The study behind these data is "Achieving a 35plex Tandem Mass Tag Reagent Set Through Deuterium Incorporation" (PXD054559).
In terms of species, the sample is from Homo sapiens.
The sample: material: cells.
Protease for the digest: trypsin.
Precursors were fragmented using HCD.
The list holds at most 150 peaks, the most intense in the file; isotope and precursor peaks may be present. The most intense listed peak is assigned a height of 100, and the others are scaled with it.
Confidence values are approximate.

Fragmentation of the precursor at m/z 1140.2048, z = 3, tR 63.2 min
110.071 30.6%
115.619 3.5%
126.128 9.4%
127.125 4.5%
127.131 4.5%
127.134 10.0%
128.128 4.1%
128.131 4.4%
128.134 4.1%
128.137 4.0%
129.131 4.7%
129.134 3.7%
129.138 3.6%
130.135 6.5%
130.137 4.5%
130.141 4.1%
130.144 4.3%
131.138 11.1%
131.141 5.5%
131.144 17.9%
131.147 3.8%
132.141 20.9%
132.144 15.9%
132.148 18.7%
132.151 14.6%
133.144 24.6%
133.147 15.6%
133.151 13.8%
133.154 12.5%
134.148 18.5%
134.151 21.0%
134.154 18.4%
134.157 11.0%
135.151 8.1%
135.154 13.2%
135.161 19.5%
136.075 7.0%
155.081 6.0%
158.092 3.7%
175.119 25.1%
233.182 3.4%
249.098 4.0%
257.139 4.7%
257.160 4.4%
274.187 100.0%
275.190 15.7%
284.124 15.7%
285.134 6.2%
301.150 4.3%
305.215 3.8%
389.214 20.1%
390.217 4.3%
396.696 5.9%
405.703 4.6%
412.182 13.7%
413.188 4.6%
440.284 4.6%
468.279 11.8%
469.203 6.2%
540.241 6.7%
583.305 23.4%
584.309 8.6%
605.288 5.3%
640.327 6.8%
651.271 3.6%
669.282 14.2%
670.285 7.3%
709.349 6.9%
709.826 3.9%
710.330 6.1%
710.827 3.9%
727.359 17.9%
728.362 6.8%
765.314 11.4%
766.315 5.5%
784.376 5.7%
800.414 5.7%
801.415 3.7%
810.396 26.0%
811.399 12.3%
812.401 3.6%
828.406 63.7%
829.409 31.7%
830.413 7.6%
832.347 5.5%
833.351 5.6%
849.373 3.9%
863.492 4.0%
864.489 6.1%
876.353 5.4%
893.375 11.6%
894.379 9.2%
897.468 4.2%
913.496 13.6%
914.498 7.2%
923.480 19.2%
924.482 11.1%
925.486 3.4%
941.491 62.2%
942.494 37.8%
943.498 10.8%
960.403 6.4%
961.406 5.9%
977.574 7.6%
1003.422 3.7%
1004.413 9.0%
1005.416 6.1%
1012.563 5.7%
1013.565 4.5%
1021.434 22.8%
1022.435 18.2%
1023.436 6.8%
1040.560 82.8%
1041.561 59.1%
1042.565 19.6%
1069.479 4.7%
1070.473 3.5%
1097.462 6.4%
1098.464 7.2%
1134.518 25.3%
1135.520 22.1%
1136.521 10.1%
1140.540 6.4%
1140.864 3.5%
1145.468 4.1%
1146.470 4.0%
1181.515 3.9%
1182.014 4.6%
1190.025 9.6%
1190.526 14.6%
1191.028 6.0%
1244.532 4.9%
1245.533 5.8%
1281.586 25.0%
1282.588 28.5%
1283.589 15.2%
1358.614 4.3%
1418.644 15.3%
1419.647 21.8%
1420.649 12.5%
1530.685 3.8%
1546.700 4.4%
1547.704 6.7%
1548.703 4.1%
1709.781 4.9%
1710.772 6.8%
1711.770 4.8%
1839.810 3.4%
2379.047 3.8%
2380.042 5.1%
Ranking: {"[TMTpro]-YDGSTIVPGEQGAEYQ[Deamidated]HFIQQC[Carbamidomethyl]TDDVR": "tentative, 50%", "[TMTpro]-YDGSTIVPGEQGAEYQHFIQQC[Carbamidomethyl]TDDVR via the M+1 peak": "tentative, 40%"}
The extra dalton could be deamidation or an isotope peak.
Protein's organism: Homo sapiens
Precursor neutral mass: 3417.593 Da
Interpreted peaks, assuming the first: 110.071 (imm H) | 126.128 (reporter) | 127.125 (reporter) | 127.131 (reporter) | 127.134 (reporter) | 128.128 (reporter) | 128.131 (reporter) | 128.134 (reporter) | 128.137 (reporter) | 129.131 (reporter) | 129.134 (reporter) | 129.138 (reporter) | 130.135 (reporter) | 130.137 (reporter) | 130.141 (reporter) | 130.144 (reporter) | 131.138 (reporter) | 131.141 (reporter) | 131.144 (reporter) | 131.147 (reporter) | 132.141 (reporter) | 132.144 (reporter) | 132.148 (reporter) | 132.151 (reporter) | 133.144 (reporter) | 133.147 (reporter) | 133.151 (reporter) | 133.154 (reporter) | 134.148 (reporter) | 134.151 (reporter) | 134.154 (reporter) | 134.157 (reporter) | 135.151 (reporter) | 135.154 (reporter) | 135.161 (reporter) | 136.075 (imm Y) | 155.081 (int(PG)) | 158.092 (y(1)-NH3) | 175.119 (y(1)) | 257.139 (int(HF-CO)) | 257.160 (y(2)-NH3) | 274.187 (y(2)) | 275.190 (y(2)+i) | 284.124 (int(PGE)) | 285.134 (int(HF)) | 305.215 (cleaved tag) | 389.214 (y(3)) | 390.217 (y(3)+i) | 412.182 (int(PGEQ)) | 413.188 (int(PGEQ)+i) | 440.284 (a(1)) | 468.279 (b(1)) | 469.203 (int(PGEQG)) | 540.241 (int(PGEQGA)) | 583.305 (b(2)) | 584.309 (b(2)+i) | 605.288 (y(5)) | 640.327 (b(3)) | 709.349 (b(4)-H2O) | 709.826 (y(11)^2) | 710.330 (y(11)^2+i) | 710.827 (y(11)^2+2i) | 727.359 (b(4)) | 728.362 (b(4)+i) | 765.314 (y(6)) | 766.315 (y(6)+i) | 800.414 (a(5)) | 801.415 (a(5)+i) | 810.396 (b(5)-H2O) | 811.399 (b(5)-H2O+i) | 812.401 (b(5)-H2O+2i) | 828.406 (b(5)) | 829.409 (b(5)+i) | 830.413 (b(5)+2i) | 876.353 (y(7)-NH3) | 893.375 (y(7)) | 894.379 (y(7)+i) | 913.496 (a(6)) | 914.498 (a(6)+i) | 923.480 (b(6)-H2O) | 924.482 (b(6)-H2O+i) | 925.486 (b(6)-H2O+2i) | 941.491 (b(6)) | 942.494 (b(6)+i) | 943.498 (b(6)+2i) | 1003.422 (y(8)-H2O) | 1004.413 (y(8)-NH3) | 1005.416 (y(8)-NH3+i) | 1012.563 (a(7)) | 1013.565 (a(7)+i) | 1021.434 (y(8)) | 1022.435 (y(8)+i) | 1023.436 (y(8)+2i) | 1040.560 (b(7)) | 1041.561 (b(7)+i) | 1042.565 (b(7)+2i) | 1134.518 (y(9)) | 1135.520 (y(9)+i) | 1136.521 (y(9)+2i) | 1181.515 (y(20)-NH3^2) | 1182.014 (y(20)-NH3^2+i) | 1190.025 (y(20)^2) | 1190.526 (y(20)^2+i) | 1191.028 (y(20)^2+2i) | 1281.586 (y(10)) | 1282.588 (y(10)+i) | 1283.589 (y(10)+2i) | 1418.644 (y(11)) | 1419.647 (y(11)+i) | 1420.649 (y(11)+2i) | 1530.685 (y(12)-NH3) | 1547.704 (y(12)) | 1548.703 (y(12)+i) | 1710.772 (y(13)) | 1711.770 (y(13)+i) | 1839.810 (y(14)) | 2379.047 (y(20)) | 2380.042 (y(20)+i)